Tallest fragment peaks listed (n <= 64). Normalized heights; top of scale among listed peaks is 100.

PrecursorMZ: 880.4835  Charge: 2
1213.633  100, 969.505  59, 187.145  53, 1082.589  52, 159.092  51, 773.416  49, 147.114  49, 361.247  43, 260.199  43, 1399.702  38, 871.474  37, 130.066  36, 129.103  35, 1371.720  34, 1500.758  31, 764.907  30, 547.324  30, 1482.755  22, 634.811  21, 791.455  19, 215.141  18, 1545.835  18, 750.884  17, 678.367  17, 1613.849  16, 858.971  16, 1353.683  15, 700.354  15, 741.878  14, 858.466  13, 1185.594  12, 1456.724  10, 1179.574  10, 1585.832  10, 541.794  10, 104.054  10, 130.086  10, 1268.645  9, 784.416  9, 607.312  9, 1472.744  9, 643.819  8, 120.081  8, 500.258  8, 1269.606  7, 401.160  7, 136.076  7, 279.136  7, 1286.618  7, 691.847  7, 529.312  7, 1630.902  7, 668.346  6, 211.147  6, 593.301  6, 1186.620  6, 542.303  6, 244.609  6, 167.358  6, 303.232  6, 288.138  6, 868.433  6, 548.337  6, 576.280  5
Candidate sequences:
  TIPLRGSEDIMWTIK, probability 0.99
Monoisotopic mass: 1758.9338 Da | Precursor error: +10.6 ppm | Explained intensity: 78% | Backbone bonds with an ion: 9 of 14 | Observed mass: 1758.952 Da | Specificity: one end was not made by the enzyme | Order not shown by the fragments: T1-I2, P3-L4, G6-D9
Peak labels:
1213.633  100 b11, 969.505  59 b9, 187.145  53 a2, 1082.589  52 b10, 159.092  51 Imm-W, 773.416  49 y13^2+, 147.114  49 y1, 361.247  43 y3, 260.199  43 y2, 1399.702  38 b12, 871.474  37 prec-18^2+, 130.066  36 ?, 129.103  35 y1-18, 1371.720  34 a12, 1500.758  31 b13, 764.907  30 y13-17^2+, 547.324  30 y4, 1482.755  22 b13-18, 634.811  21 ?, 791.455  19 y6, 215.141  18 b2, 1545.835  18 y13, 750.884  17 b13^2+, 678.367  17 y5, 1613.849  16 b14, 858.971  16 ?, 1353.683  15 ?, 700.354  15 b12^2+, 741.878  14 b13-18^2+, 858.466  13 ?, 1185.594  12 ?, 1456.724  10 ?, 1179.574  10 y10, 1585.832  10 ?, 541.794  10 b10^2+, 104.054  10 Imm-M, 130.086  10 y1-17, 1268.645  9 ?, 784.416  9 ?, 607.312  9 b11^2+, 1472.744  9 ?, 643.819  8 ?, 120.081  8 ?, 500.258  8 ?, 1269.606  7 ?, 401.160  7 ?, 136.076  7 ?, 279.136  7 ?, 1286.618  7 ?, 691.847  7 b12-17^2+, 529.312  7 y4-18, 1630.902  7 ?, 668.346  6 y11^2+, 211.147  6 IP internal, 593.301  6 ?, 1186.620  6 ?, 542.303  6 ?, 244.609  6 ?, 167.358  6 ?, 303.232  6 ?, 288.138  6 WT internal, 868.433  6 ?, 548.337  6 ?, 576.280  5 ?

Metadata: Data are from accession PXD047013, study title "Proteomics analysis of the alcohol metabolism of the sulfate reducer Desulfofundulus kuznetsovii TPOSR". organism=Desulfofundulus sp. TPOSR. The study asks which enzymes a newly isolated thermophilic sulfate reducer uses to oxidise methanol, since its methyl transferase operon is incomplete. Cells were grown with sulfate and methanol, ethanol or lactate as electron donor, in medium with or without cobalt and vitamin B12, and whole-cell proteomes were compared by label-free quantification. Sample details: strain: TPOSR (DSM 110707); genome: GCF_011393055.1; material: cells; time: mid-exponential phase. Cleavage enzyme: trypsin. The instrument in this experiment was Orbitrap Exploris 480; ions were fragmented by HCD.